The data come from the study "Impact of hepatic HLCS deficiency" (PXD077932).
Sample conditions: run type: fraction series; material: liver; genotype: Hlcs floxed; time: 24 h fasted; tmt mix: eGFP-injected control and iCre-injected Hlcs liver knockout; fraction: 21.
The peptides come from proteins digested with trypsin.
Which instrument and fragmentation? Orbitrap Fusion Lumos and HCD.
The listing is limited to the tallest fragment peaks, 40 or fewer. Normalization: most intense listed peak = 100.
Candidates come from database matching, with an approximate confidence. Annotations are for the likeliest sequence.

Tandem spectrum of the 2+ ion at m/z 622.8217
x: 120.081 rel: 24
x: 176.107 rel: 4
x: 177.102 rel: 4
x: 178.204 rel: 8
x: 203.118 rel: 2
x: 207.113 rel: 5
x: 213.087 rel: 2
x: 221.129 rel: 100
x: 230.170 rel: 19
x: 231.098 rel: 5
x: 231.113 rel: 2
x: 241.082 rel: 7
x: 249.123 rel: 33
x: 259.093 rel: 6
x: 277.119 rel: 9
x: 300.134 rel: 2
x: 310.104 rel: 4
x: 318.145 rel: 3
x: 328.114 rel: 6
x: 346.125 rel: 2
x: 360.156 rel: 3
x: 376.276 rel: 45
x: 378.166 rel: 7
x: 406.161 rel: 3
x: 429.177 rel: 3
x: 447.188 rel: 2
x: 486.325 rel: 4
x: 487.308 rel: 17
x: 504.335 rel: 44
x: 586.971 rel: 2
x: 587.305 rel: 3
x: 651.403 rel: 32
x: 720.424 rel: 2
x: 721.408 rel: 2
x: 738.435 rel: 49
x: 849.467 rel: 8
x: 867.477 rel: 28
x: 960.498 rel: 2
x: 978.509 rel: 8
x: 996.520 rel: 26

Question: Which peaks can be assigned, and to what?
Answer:
mz,ion
376.28,y1
504.34,y2
651.40,y3
738.44,y4
867.48,y5
996.52,y6
249.12,b2
378.17,b3
486.33,y2-H2O
487.31,y2-NH3
720.42,y4-H2O
721.41,y4-NH3
849.47,y5-H2O
978.51,y6-H2O
231.11,b2-H2O
360.16,b3-H2O
221.13,a2
231.10,int. EE-CO
241.08,int. EE-H2O
259.09,int. EE
277.12,int. FE
328.11,int. EES-H2O
346.13,int. EES
406.16,int. FEE
120.08,imm(F)
230.17,cleaved tag

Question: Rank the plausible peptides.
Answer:
#1 TFEESFQK[TMT6plex] [99%]

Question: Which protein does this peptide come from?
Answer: Carbamoyl-phosphate synthase [ammonia], mitochondrial (Cps1, Q8C196), residues 804 to 811.

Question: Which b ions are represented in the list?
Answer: b2 and b3.

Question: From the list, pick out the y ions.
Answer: y1, y2, y3, y4, y5 and y6.

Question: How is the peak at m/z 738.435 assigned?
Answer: m/z 738.435 = y4; the last 4 residues (SFQK), charge 1+.